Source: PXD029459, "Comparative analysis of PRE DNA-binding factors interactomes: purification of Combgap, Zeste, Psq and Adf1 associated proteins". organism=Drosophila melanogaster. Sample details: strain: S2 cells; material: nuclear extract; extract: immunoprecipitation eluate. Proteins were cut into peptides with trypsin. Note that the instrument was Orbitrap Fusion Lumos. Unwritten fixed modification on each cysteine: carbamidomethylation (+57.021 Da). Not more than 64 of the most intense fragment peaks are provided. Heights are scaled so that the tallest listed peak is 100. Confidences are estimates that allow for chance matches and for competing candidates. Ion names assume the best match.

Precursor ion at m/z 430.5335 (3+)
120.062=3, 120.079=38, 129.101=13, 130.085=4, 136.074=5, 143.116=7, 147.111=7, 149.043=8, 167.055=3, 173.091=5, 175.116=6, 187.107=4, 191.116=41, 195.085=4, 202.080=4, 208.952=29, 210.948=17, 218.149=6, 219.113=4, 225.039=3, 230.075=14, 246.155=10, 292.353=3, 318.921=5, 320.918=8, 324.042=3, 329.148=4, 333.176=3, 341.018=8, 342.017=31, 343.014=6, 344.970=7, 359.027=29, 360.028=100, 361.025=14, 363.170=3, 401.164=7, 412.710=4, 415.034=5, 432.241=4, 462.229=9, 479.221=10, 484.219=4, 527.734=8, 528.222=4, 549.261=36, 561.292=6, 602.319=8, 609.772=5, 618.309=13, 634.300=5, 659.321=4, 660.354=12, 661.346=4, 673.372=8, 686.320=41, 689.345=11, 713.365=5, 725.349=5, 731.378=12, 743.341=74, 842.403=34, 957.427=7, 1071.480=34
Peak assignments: y1 at 175.116, y2 at 246.155, y4 at 462.229, y5 at 549.261, y6 at 686.320, y7 at 743.341, y8 at 842.403, y9 at 957.427, y9²⁺ at 479.221, y10 at 1071.480, y11²⁺ at 609.772, b2 at 219.113, y7-H2O²⁺ at 363.170, y10-NH3²⁺ at 527.734, a2 at 191.116, int. GH at 195.085, int. ND-CO at 202.080, int. ND at 230.075, immonium F at 120.079
Leading candidate: AFNDVGHSSEAR
Confidence: secure, 99%
Error: -0.7 ppm; Bonds covered: 10 of 11